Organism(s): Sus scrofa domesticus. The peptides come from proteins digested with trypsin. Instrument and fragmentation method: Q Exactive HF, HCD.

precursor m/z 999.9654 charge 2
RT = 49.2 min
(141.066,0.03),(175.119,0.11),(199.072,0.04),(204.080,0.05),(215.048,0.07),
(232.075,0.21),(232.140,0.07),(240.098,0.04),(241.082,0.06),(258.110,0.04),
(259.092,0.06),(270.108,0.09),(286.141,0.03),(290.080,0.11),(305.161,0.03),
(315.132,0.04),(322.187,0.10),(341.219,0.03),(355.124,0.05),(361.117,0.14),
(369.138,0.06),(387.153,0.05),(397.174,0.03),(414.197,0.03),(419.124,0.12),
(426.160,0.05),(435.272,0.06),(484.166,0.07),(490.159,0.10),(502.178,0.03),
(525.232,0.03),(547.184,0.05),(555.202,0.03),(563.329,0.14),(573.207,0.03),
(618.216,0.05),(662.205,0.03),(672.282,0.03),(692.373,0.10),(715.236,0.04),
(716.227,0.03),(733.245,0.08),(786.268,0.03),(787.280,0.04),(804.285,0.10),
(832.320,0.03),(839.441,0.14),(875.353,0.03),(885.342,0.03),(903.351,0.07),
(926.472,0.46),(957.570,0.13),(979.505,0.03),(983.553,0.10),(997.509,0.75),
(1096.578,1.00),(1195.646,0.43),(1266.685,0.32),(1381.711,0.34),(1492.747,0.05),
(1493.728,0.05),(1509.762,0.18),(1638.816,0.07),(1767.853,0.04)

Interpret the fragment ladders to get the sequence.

A neutral mass of 1997.916 Da follows from the precursor at m/z 999.9654 with charge 2+.

y series | from C-terminus | start H2O + H+ (19.018):
y1 175.119: +156.101 = R
y2 322.187: +147.068 = F
y3 435.272: +113.085 = L/I
y4 563.329: +128.057 = Q
y5 692.373: +129.044 = E
y6 839.441: +147.068 = F
y7 926.472: +87.031 = S
y8 997.509: +71.037 = A
y9 1096.578: +99.069 = V
y10 1195.646: +99.068 = V
y11 1266.685: +71.039 = A
y12 1381.711: +115.026 = D
y13 1509.762: +128.051 = Q
y14 1638.816: +129.054 = E
y15 1767.853: +129.037 = E
Remaining mass between the last y ion and MH+: 231.07 = a gap (could be A + C(+57.02), in either order)

b series, reading in from the N-terminus, initial value a proton (1.007):
b2 232.075: +231.068 = a gap (could be A + C(+57.02), in either order)
b3 361.117: +129.042 = E
b4 490.159: +129.042 = E
b5 618.216: +128.057 = Q
b6 733.245: +115.029 = D
b7 804.285: +71.040 = A
b8 903.351: +99.066 = V

These singly charged ions give only part of the sequence: <gap 231.068>EEQDAVVASFEQLFR. Any L could be I.

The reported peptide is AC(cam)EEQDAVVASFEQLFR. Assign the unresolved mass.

231.068 = AC(cam) (calculated 231.068)
Whole peptide: calculated 1997.915 Da, measured 1997.916.

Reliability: firm
Explained peaks: 175.119 is y1; 322.187 is y2; 435.272 is y3; 563.329 is y4; 692.373 is y5; 839.441 is y6; 926.472 is y7; 997.509 is y8; 1096.578 is y9; 1195.646 is y10; 1266.685 is y11; 1381.711 is y12; 1509.762 is y13; 1638.816 is y14; 1767.853 is y15; 232.075 is b2; 361.117 is b3; 490.159 is b4; 618.216 is b5; 733.245 is b6; 804.285 is b7; 903.351 is b8; 305.161 is y2-NH3; 979.505 is y8-H2O; 1492.747 is y13-NH3; 715.236 is b6-H2O; 786.268 is b7-H2O; 885.342 is b8-H2O; 204.080 is a2; 875.353 is a8; 240.098 is int(EQ-H2O); 241.082 is int(EE-H2O); 258.110 is int(EQ); 259.092 is int(EE); 286.141 is int(DAV); 290.080 is int(C(cam)E); 315.132 is int(QDA); 341.219 is int(AVVA); 369.138 is int(EEQ-H2O); 387.153 is int(EEQ); 414.197 is int(QDAV); 419.124 is int(C(cam)EE); 502.178 is int(EEQD); 547.184 is int(C(cam)EEQ)